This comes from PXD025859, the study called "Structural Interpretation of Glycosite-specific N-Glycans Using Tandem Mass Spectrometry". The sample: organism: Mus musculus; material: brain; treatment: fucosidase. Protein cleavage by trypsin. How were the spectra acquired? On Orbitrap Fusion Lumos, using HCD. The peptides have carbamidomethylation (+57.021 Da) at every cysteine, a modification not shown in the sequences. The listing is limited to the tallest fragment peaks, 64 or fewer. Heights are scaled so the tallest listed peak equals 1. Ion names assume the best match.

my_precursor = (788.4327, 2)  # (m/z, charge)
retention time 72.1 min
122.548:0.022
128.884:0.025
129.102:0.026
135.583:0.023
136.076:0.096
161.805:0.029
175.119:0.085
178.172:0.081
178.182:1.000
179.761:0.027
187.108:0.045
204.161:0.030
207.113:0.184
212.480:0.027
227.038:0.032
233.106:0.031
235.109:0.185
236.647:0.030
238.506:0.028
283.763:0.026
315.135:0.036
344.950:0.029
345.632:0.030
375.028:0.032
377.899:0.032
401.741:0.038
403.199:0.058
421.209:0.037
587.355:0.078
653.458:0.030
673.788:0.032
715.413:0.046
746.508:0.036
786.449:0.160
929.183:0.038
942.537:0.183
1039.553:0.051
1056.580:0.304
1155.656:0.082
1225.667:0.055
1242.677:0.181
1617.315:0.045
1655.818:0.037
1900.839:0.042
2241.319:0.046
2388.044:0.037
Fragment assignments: y1 (175.119); y5 (587.355); y6 (715.413); y7 (786.449); y9 (942.537); y10 (1056.580); y11 (1155.656); y12 (1242.677); b2 (235.109); b4 (421.209); y10-NH3 (1039.553); y12-NH3 (1225.667); b4-H2O (403.199); a2 (207.113); internal VS (187.108); imm. Y (136.076)
Hits:
1) AYVSVNGVAQGILER [99%]
Formula: C69H114N20O22; Theoretical neutral mass: 1574.8417 Da; Explained intensity: 48%; Backbone bonds with an ion: 9 of 14; Source protein: Beta-galactosidase (GLB1, Q58D55); Protein positions: 442-456; Organism: Bos taurus